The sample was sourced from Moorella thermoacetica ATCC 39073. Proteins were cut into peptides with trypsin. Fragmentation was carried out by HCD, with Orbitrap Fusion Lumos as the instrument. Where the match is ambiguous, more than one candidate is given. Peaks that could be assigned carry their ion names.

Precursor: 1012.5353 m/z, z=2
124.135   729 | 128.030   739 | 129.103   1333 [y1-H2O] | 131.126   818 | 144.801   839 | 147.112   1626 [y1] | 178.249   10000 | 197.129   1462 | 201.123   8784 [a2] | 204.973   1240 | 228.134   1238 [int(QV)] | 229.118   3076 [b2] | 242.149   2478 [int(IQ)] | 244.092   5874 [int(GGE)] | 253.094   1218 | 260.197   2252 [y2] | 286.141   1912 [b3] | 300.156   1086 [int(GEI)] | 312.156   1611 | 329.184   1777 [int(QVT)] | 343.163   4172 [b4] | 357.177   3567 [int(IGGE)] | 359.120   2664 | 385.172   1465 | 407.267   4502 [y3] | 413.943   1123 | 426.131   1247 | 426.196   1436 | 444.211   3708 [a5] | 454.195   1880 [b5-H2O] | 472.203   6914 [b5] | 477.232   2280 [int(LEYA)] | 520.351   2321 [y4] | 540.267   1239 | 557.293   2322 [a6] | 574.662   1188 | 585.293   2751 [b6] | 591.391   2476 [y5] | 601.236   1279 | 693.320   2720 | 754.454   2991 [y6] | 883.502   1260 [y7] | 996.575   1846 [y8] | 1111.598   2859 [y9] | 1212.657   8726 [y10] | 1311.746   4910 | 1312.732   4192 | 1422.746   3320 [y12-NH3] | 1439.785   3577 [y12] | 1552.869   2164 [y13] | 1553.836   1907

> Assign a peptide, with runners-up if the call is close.
DIGGEIQVTDLEYAIFLK
Assignment confidence: 99%

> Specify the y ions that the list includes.
y1, y2, y3, y4, y5, y6, y7, y8, y9, y10, y12 and y13.